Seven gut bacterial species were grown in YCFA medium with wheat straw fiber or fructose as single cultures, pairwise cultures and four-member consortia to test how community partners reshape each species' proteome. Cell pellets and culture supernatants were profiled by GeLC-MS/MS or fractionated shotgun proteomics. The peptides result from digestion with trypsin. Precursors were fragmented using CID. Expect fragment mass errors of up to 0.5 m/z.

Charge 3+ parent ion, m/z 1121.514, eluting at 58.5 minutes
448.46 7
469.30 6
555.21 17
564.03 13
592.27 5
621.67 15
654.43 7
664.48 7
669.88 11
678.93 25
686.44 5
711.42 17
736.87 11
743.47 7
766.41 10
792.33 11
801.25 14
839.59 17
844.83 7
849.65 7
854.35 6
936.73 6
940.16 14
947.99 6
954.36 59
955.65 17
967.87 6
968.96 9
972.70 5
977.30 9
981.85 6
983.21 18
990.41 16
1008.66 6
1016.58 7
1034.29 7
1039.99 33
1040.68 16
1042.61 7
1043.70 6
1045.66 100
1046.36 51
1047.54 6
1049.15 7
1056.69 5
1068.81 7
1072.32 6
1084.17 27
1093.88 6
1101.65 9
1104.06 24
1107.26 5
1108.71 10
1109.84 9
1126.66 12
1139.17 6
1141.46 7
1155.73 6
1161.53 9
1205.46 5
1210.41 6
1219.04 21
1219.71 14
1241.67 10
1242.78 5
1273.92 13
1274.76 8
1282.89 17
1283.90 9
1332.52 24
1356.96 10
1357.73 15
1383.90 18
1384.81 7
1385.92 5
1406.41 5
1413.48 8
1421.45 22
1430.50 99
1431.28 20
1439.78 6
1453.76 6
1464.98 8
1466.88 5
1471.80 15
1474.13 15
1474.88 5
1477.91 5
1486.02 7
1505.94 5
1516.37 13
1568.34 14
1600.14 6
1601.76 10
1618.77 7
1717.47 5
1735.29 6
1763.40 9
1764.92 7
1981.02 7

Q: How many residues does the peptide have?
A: Peptide length = 31 residues.

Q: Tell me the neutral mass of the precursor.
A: 3361.520 Da, i.e. (m/z − 1.00728) × 3.

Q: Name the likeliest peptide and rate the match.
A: IDSTSPVVKDIEVTYDEDDDGDDKGVSGTYK
Probability: 0.99
Also possible: none close

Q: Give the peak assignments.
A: 555.21 y5, 564.03 y11^2, 654.43 y6, 678.93 y13^2, 711.42 y7, 801.25 y15^2, 839.59 y8, 940.16 y17^2, 954.36 y9, 983.21 y27^3, 990.41 y18^2, 1039.99 y19^2, 1042.61 b10, 1045.66 y29^3, 1084.17 y30^3, 1108.71 y11-H2O, 1109.84 y11-H2O 13C, 1126.66 y11, 1155.73 b11, 1241.67 y12, 1242.78 y12 13C, 1282.89 y23^2, 1332.52 y24^2, 1383.90 b13, 1384.81 b13 13C, 1421.45 y26-H2O^2, 1430.50 y26^2, 1453.76 y14-H2O, 1464.98 y27-H2O^2, 1466.88 b14-H2O, 1471.80 y14, 1474.13 y27^2